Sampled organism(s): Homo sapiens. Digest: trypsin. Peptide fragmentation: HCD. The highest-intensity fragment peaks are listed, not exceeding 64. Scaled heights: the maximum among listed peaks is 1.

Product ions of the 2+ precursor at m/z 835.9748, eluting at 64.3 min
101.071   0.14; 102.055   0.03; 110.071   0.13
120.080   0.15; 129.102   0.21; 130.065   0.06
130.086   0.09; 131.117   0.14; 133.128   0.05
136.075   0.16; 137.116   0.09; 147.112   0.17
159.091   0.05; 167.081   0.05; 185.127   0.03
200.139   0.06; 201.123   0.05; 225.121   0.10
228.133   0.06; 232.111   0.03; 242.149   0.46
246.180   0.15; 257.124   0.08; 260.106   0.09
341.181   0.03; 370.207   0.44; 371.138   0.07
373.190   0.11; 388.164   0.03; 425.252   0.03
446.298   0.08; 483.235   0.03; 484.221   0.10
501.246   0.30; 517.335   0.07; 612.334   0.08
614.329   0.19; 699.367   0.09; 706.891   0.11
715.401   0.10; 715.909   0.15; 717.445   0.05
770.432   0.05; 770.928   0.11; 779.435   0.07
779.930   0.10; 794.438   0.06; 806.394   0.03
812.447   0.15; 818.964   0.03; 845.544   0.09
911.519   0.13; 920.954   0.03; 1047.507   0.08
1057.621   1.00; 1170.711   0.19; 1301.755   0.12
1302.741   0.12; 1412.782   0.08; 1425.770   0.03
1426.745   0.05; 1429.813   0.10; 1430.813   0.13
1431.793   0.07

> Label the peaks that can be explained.
y1 +K at 147.112 | y2 +V at 246.180 | y4 +SL at 446.298 | y5 +A at 517.335 | y7 +SI at 717.445 | y8 +K at 845.544 | y10 +PD at 1057.621 | y11 +L at 1170.711 | y12 +M at 1301.755 | y13 +Q at 1429.813 | y13^2 at 715.401 | y14^2 +Q at 779.435 | b2 +IQ at 242.149 | b3 +Q at 370.207 | b4 +M at 501.246 | b5 +L at 614.329 | b13 at 1425.770 | y1-H2O at 129.102 | y1-NH3 at 130.086 | y13-NH3 at 1412.782 | y13-NH3^2 at 706.891 | y14-H2O^2 at 770.432 | y14-NH3^2 at 770.928 | b2-NH3 at 225.121 | b4-H2O at 483.235 | b4-NH3 at 484.221 | int(IA) at 185.127 | int(SI) at 201.123 | int(QM-CO) at 232.111 | int(QQ) at 257.124 | int(QM) at 260.106 | int(PDK) at 341.181 | int(QML) at 373.190 | int(QQM) at 388.164 | int(PDKSIA) at 612.334 | Imm-Q at 101.071 | y14^2 13C at 779.930 | y13 13C at 1430.813

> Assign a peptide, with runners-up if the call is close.
IQQMLPDKSIASLVK
Conf.: confident
Also possible: none found

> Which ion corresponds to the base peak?
m/z 1057.621 is assigned as y10, that is, the last 10 residues (PDKSIASLVK), charge 1+.

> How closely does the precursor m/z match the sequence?
Calc. m/z 835.9791, error -5.2 ppm.